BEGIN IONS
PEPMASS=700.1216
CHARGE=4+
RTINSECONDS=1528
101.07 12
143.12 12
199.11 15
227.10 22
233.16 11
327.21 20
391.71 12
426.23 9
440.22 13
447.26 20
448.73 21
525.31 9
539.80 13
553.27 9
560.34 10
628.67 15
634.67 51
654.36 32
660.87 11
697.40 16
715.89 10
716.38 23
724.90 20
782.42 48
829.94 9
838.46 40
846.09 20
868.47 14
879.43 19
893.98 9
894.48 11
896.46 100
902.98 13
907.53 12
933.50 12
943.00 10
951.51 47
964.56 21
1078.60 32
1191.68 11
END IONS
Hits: {"AVRPTEQNPEGGIQEINGPIHISNVK": "near certain"}
PTMs: none; Formula: C120H197N37O40; Monoisotopic mass: 2796.4519 Da; Share of listed intensity explained: 92%; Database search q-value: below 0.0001; Protein match: Large ribosomal subunit protein uL24 (rplX, B2UQM2); Protein's organism: Akkermansia muciniphila
Assignments: [(101.07, "Imm-Q"), (143.12, "a2"), (199.11, "internal-PT"), (227.10, "internal-PE"), (327.21, "b3"), (391.71, "b7^2"), (440.22, "b8-17^2"), (447.26, "y4"), (448.73, "b8^2"), (525.31, "b5"), (539.80, "y10^2"), (553.27, "b10-17^2"), (560.34, "y5"), (634.67, "y18^3"), (654.36, "b6"), (660.87, "y12^2"), (697.40, "y6"), (715.89, "y13-18^2"), (716.38, "y13-17^2"), (724.90, "y13^2"), (782.42, "b7"), (829.94, "y16-17^2"), (838.46, "y16^2"), (868.47, "a8"), (879.43, "b8-17"), (893.98, "y17-18^2"), (894.48, "y17-18^2+i"), (896.46, "b8"), (902.98, "y17^2"), (907.53, "y8"), (943.00, "y18-17^2"), (951.51, "y18^2"), (964.56, "y9"), (1078.60, "y10"), (1191.68, "y11")]

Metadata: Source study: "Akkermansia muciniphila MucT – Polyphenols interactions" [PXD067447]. The biological material was derived from Akkermansia muciniphila ATCC BAA-835. Sample conditions: strain: MucT (ATCC BAA-835); material: cells; medium: basal medium; treatment: vehicle control; time: 21 h. Proteins were proteolysed with trypsin. Spectra were recorded on Orbitrap Exploris 480 using HCD fragmentation.